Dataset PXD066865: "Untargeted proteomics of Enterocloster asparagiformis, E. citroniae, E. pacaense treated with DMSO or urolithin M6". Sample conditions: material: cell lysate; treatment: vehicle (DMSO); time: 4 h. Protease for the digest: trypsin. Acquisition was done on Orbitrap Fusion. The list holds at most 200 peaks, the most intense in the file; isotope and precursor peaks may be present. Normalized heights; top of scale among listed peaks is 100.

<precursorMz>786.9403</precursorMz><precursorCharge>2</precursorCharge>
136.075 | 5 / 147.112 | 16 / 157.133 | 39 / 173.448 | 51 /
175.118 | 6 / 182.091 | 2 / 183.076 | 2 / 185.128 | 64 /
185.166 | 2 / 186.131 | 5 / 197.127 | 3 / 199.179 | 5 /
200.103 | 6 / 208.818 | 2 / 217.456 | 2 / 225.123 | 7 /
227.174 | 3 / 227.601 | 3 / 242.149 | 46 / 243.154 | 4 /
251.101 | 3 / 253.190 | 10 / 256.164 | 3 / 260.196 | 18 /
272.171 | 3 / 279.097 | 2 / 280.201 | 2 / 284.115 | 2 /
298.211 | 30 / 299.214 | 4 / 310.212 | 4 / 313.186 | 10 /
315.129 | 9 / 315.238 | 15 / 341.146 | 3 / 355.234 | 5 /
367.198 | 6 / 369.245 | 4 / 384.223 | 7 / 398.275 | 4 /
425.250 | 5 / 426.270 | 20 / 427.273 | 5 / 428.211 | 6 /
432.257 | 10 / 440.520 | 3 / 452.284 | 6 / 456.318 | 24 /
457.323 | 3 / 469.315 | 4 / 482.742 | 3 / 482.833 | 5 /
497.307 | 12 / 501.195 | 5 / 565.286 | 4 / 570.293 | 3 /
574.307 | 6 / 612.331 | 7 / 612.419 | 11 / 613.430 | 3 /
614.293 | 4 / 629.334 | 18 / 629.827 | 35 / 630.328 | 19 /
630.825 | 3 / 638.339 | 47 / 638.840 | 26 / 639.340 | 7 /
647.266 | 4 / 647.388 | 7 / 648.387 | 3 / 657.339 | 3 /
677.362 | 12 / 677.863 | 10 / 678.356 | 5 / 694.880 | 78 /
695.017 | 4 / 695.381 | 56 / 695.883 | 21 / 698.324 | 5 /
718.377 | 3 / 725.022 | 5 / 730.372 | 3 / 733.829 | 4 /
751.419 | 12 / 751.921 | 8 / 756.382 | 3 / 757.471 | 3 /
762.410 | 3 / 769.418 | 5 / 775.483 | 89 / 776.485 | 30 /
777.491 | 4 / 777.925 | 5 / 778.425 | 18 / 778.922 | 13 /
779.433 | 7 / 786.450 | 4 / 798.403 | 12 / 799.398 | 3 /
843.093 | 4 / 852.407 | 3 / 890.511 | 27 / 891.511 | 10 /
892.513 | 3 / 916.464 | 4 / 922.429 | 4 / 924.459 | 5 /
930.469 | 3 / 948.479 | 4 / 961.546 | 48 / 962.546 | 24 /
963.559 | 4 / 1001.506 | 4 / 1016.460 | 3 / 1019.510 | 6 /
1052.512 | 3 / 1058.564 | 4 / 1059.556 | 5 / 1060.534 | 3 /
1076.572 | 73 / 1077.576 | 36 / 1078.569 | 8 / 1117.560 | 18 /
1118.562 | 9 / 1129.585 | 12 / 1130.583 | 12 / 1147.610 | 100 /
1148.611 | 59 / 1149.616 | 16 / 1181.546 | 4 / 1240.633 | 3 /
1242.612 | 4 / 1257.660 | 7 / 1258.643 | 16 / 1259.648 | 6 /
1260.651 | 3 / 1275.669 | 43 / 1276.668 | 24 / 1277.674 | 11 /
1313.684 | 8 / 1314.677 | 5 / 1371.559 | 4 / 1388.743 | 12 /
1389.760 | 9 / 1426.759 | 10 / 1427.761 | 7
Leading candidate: ALLQADADYRPVLK (prob. 99%)
Formula: C71H117N19O21 | Precursor error: -0.7 ppm | Intensity explained: 81% | Backbone bonds with an ion: 12 of 13 | Source protein: Small ribosomal subunit protein uS9 (rpsI, A0A3E2V909) | Taxon: Enterocloster citroniae
Marked peaks: 136.075 Y immonium; 147.112 y1; 157.133 a2; 185.128 b2; 186.131 b2 isotope; 197.127 internal PV; 199.179 internal LL-CO; 200.103 internal QA; 227.174 internal LL; 242.149 internal LQ; 243.154 internal LQ isotope; 251.101 internal DY-CO; 260.196 y2; 279.097 internal DY; 280.201 b3-H2O; 298.211 b3; 299.214 b3 isotope; 310.212 internal PVL; 313.186 internal LQA; 315.129 internal QAD; 355.234 internal LLQ; 398.275 a4; 426.270 b4; 427.273 b4 isotope; 428.211 internal LQAD; 456.318 y4; 457.323 y4 isotope; 469.315 a5; 497.307 b5; 574.307 y10²⁺; 612.331 b6; 612.419 y5; 629.334 y11-H2O²⁺; 629.827 y11-NH3²⁺; 630.328 y11-NH3²⁺ isotope; 630.825 y11-NH3²⁺ 2nd isotope; 638.339 y11²⁺; 638.840 y11²⁺ isotope; 639.340 y11²⁺ 2nd isotope; 657.339 b12²⁺; 694.880 y12²⁺; 695.381 y12²⁺ isotope; 695.883 y12²⁺ 2nd isotope; 751.419 y13²⁺; 751.921 y13²⁺ isotope; 775.483 y6; 776.485 y6 isotope; 777.491 y6 2nd isotope; 777.925 prec-H2O²⁺; 778.425 prec-NH3²⁺; 778.922 prec-NH3²⁺ isotope; 798.403 b8; 890.511 y7; 891.511 y7 isotope; 892.513 y7 2nd isotope; 961.546 y8; 962.546 y8 isotope; 1058.564 y9-H2O; 1059.556 y9-NH3; 1076.572 y9; 1077.576 y9 isotope; 1117.560 b10; 1118.562 b10 isotope; 1129.585 y10-H2O; 1130.583 y10-H2O isotope; 1147.610 y10; 1148.611 y10 isotope; 1149.616 y10 2nd isotope; 1257.660 y11-H2O; 1258.643 y11-NH3; 1259.648 y11-NH3 isotope; 1260.651 y11-NH3 2nd isotope; 1275.669 y11; 1276.668 y11 isotope; 1277.674 y11 2nd isotope; 1313.684 b12; 1314.677 b12 isotope; 1388.743 y12; 1426.759 b13; 1427.761 b13 isotope